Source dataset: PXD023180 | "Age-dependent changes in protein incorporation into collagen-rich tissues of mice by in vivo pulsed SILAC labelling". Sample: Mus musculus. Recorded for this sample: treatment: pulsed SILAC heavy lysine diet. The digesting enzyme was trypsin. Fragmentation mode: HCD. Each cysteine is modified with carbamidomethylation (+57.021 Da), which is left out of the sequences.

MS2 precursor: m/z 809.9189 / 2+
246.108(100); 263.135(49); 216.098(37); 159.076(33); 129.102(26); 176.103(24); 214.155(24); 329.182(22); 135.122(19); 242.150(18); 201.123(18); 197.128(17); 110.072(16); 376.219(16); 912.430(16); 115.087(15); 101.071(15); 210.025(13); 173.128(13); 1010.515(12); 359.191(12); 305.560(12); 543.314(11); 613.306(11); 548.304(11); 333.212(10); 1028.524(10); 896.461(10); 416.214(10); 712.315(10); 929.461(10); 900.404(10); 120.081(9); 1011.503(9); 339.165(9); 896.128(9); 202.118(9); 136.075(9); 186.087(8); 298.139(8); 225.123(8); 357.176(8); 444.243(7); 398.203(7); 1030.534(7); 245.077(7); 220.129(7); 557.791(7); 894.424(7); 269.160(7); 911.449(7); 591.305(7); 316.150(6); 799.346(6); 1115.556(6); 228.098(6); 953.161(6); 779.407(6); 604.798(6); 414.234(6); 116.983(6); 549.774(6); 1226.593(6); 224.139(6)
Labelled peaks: 246.108 y(2)-NH3 | 263.135 y(2) | 216.098 int(SQ) | 159.076 y(1)-NH3 | 176.103 y(1) | 214.155 a(2) | 329.182 a(3) | 242.150 b(2) | 201.123 int(SL) | 376.219 y(3) | 912.430 b(8)-NH3 | 101.071 a(1) | 173.128 int(SL-CO) | 1010.515 b(9)-H2O | 359.191 y(3)-NH3 | 613.306 b(11)-H2O 2+ | 1028.524 b(9) | 416.214 int(SQLS) | 712.315 b(6)-NH3 | 929.461 b(8) | 1011.503 b(9)-NH3 | 339.165 b(3)-H2O | 298.139 int(DSL-H2O) | 225.123 b(2)-NH3 | 357.176 b(3) | 444.243 int(KDSL) | 245.077 int(DE) | 911.449 b(8)-H2O | 591.305 y(5) | 316.150 int(DSL) | 799.346 b(7)-NH3 | 1115.556 b(10) | 549.774 b(10)-NH3 2+ | 1226.593 b(11)-NH3 | 224.139 b(2)-H2O
ID: QLDEKDSLVSQLSR(cit) (strong, 90%)
PTMs: citrullination on R14; Molecular formula: C67H115N19O27; Precursor mass error: +1.4 ppm; Explained intensity: 66%; Bonds covered: 8 of 13; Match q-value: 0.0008; Organism: Mus musculus; Measured neutral mass: 1617.823 Da